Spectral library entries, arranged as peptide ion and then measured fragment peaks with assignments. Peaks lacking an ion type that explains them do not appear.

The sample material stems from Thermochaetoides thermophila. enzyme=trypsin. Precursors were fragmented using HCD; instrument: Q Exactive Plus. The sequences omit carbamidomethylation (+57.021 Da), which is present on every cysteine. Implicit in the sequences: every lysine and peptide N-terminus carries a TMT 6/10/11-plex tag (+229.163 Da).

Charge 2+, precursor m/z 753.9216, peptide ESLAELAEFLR
120.080 [409] "Imm-F"
175.118 [729] "y1"
230.170 [562] "tag ion"
271.175 [190] "y2-NH3"
331.217 [295] "a1"
359.211 [415] "b1"
435.269 [447] "y3"
446.243 [214] "b2"
559.326 [296] "b3"
630.363 [320] "b4"
731.415 [182] "a5"
744.916 [253] "precursor-H2O^2"
748.434 [446] "y6"
759.407 [999] "b5"
872.491 [511] "b6"
877.477 [184] "y7"
943.527 [461] "b7"
948.513 [480] "y8"
1061.598 [219] "y9"
1072.570 [900] "b8"
1148.626 [620] "y10"
1219.635 [275] "b9"
1332.709 [219] "b10"
Estimated confidence: 99%

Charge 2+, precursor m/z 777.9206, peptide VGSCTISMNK
230.170 [999] "tag ion"
301.243 [299] "a1"
329.237 [435] "b1"
376.274 [228] "y1"
386.259 [92] "b2"
473.291 [139] "b3"
490.317 [199] "y2"
621.357 [128] "y3"
633.320 [92] "b4"
708.390 [462] "y4"
734.369 [234] "b5"
768.920 [336] "precursor-H2O^2"
769.415 [368] "precursor-NH3^2"
819.460 [108] "a6"
821.476 [151] "y5"
847.453 [286] "b6"
922.520 [146] "y6"
934.485 [204] "b7"
1065.523 [89] "b8"
1082.554 [126] "y7"
1169.578 [91] "y8"
1179.566 [126] "b9"
1226.607 [621] "y9"
Estimated confidence: 99%

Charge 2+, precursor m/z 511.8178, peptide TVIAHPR
110.071 [285] "Imm-H"
157.108 [92] "y1-H2O"
175.119 [390] "y1"
230.170 [413] "tag ion"
255.144 [521] "y2-NH3"
272.171 [387] "y2"
331.217 [227] "b1"
367.228 [113] "b5-H2O^2"
376.236 [123] "b5^2"
430.285 [217] "b2"
480.266 [113] "y4"
502.812 [214] "precursor-H2O^2"
503.306 [552] "precursor-NH3^2"
543.369 [351] "b3"
593.351 [172] "y5"
614.406 [999] "b4"
692.419 [257] "y6"
723.471 [261] "a5"
751.465 [596] "b5"
Estimated confidence: 99%

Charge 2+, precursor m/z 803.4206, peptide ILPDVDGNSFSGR
120.080 [109] "Imm-F"
175.118 [170] "y1"
230.170 [987] "tag ion"
315.258 [437] "a1"
343.253 [913] "b1"
427.180 [67] "int PDVD"
428.341 [121] "a2"
456.337 [728] "b2"
668.417 [282] "b4"
724.335 [871] "y7"
794.414 [64] "precursor-H2O^2"
794.914 [106] "precursor-NH3^2"
839.367 [86] "y8"
882.512 [304] "b6"
938.431 [479] "y9"
1053.456 [82] "y10"
1132.498 [69] "y11-H2O"
1133.493 [72] "y11-NH3"
1150.509 [999] "y11"
1263.593 [516] "y12"
Estimated confidence: 99%

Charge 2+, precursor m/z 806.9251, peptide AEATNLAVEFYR
120.081 [277] "Imm-F"
136.075 [181] "Imm-Y"
175.119 [524] "y1"
230.170 [999] "tag ion"
273.212 [220] "a1"
301.207 [245] "b1"
321.155 [258] "y2-NH3"
430.249 [526] "b2"
468.223 [191] "y3-NH3"
485.250 [460] "y3"
501.287 [270] "b3"
716.377 [706] "b5"
784.398 [222] "y6"
797.925 [250] "precursor-H2O^2"
798.420 [401] "precursor-NH3^2"
829.461 [524] "b6"
900.498 [841] "b7"
999.568 [383] "b8"
1011.524 [183] "y8"
1112.573 [283] "y9"
1128.608 [524] "b9"
1183.608 [482] "y10"
1312.650 [382] "y11"
Estimated confidence: 99%